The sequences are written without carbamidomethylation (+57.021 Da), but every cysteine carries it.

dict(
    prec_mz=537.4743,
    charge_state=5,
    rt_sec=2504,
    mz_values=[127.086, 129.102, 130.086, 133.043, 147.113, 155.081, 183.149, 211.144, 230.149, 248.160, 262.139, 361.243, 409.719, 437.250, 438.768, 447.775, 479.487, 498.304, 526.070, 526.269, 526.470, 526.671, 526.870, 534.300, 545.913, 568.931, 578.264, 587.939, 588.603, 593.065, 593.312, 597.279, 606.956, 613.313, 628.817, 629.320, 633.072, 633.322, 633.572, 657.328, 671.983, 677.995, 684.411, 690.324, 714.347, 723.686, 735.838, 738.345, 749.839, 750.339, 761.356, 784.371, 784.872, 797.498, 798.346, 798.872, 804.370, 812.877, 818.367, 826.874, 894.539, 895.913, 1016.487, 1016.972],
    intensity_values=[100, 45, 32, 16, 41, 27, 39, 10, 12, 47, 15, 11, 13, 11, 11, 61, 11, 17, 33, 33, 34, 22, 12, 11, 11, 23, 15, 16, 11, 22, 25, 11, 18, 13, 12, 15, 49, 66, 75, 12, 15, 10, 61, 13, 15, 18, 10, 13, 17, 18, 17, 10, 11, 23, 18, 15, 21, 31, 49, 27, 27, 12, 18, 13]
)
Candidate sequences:
- GPCYRLVSSGRQCMHPLSVHLTK: 99%
Modifications: only the fixed ones
Formula: C114H187N37O32S3
Calculated monoisotopic mass: 2682.3305 Da
Mass error: +1.7 ppm
Matched intensity: 51%
Bond coverage: 12 of 22
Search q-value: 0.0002
Protein match: Latent-transforming growth factor beta-binding protein 1 (LTBP1, Q14766)
Position in protein: 677-699
Stretches of unproven order: C3-V7, S8-C13, S18-V19
Identified fragments: a2 127.086 | y6 684.411 | y8++ 447.775 | b14-NH3++ 818.367 | y2 248.160 | y1-H2O 129.102 | y1 147.113 | y22^5 M+2 526.470 | y22^5 M+1 526.269 | y22^5 526.070 | y1-NH3 130.086 | b2 155.081 | y8 894.539 | b14++ 826.874 | y7 797.498 | y22^5 M+3 526.671 | b13++ 761.356 | y4 498.304 | C(cam) immonium 133.043 | y16+++ 613.313 | y2-H2O 230.149 | LSVH internal 437.250 | y3 361.243 | b15+++ 597.279 | PLSVH internal 534.300 | y8-H2O++ 438.768

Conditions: This one is from Homo sapiens. Conditions of this sample: material: L-PRF conditioned medium; extract: conditioned medium, 3 kDa ultrafiltration. Proteolysis was carried out with trypsin. Measured on LTQ Orbitrap Elite (HCD).